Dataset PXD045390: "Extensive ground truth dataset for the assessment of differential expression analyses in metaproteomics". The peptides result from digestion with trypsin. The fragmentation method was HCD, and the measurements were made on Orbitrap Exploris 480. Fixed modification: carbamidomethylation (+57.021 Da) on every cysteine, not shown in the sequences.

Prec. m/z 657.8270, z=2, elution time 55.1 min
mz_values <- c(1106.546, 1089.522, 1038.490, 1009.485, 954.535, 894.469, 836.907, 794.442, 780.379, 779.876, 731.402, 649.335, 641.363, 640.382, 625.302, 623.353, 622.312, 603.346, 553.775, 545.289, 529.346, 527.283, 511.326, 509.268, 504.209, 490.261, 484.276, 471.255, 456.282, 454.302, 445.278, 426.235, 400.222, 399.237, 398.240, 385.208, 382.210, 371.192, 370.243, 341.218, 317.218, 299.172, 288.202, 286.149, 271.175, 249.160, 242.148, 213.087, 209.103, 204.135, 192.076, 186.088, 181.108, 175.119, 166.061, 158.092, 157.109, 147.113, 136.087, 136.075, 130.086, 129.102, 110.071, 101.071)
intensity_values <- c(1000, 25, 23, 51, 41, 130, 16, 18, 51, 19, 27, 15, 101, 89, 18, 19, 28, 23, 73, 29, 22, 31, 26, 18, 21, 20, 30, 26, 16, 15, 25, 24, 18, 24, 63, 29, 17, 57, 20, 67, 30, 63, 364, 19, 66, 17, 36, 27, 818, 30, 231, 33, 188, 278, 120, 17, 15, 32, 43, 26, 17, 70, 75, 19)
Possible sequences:
- AHPDYQLSIDR (confidence 0.90)
- AHPDYQLSDIR (confidence 0.05)
Calculated mass: 1313.6364 Da
Precursor mass error: +2.3 ppm
Intensity explained: 58%
Bond coverage: 8 of 10
Observed mass: 1313.639 Da
Stretches of unproven order: S8-D10
Marked peaks (best match): 175.119 = y_1, 490.261 = y_4, 603.346 = y_5, 731.402 = y_6, 894.469 = y_7, 1009.485 = y_8, 1106.546 = y_9, 553.775 = y_9^2, 622.312 = y_10^2, 209.103 = b_2, 157.109 = y_1-18, 158.092 = y_1-17, 1089.522 = y_9-17, 181.108 = a_2, 213.087 = internal PD, 242.148 = internal QL, 504.209 = internal PDYQ, 101.071 = Q immonium, 110.071 = H immonium, 136.075 = Y immonium